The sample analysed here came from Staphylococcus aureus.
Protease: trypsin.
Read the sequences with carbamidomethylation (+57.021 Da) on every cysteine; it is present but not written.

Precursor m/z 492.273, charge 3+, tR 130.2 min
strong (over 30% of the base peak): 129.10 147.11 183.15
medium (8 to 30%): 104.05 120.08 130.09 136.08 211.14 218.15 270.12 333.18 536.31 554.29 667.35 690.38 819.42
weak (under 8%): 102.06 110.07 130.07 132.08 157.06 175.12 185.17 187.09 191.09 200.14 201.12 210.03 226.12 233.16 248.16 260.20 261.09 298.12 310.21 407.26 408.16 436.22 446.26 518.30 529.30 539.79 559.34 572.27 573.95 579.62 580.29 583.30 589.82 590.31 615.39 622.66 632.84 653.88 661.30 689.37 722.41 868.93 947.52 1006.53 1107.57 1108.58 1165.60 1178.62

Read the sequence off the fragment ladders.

Given a precursor m/z of 492.273 and a charge of 3+, the neutral mass equals 1473.797 Da.

y series (read from the C-terminus; start 19.018, water plus a proton):
y1 147.11: +128.09 = K
y2 218.15: +71.04 = A
y3 333.18: +115.03 = D
y4 446.26: +113.08 = L/I
y5 559.34: +113.08 = L/I
y6 690.38: +131.04 = M
y7 819.42: +129.04 = E
y8 947.52: +128.10 = K
y10 1165.60: +218.08 = a gap that may be A + M(+15.99), or M + S (this step gives no order)
Difference between MH+ and the last y ion: 309.20 = an unassigned stretch

Stepping through the b ions from the N-terminus, beginning from a proton (1.007):
b2 211.14: +210.13 = a gap that may be L/I + P (this step gives no order)
b3 310.21: +99.07 = V

These steps get as far as <210.13>V<218.08>KEMLLDAK, leaving the gaps open. L = Leu or Ile.

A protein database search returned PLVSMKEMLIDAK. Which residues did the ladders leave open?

PL accounts for the 210.13 gap (calc. 210.137).
SM accounts for the 218.08 gap (calc. 218.073).
The whole peptide comes to 1473.794 Da, against 1473.797 measured.

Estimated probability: 0.99
What each peak is: 147.11 = y1, 218.15 = y2, 333.18 = y3, 446.26 = y4, 559.34 = y5, 690.38 = y6, 819.42 = y7, 947.52 = y8, 539.79 = y9^2+, 1165.60 = y10, 583.30 = y10^2+, 632.84 = y11^2+, 689.37 = y12^2+, 211.14 = b2, 310.21 = b3, 129.10 = y1-H2O, 130.09 = y1-NH3, 200.14 = y2-H2O, 201.12 = y2-NH3, 183.15 = a2, 102.06 = imm E, 104.05 = imm M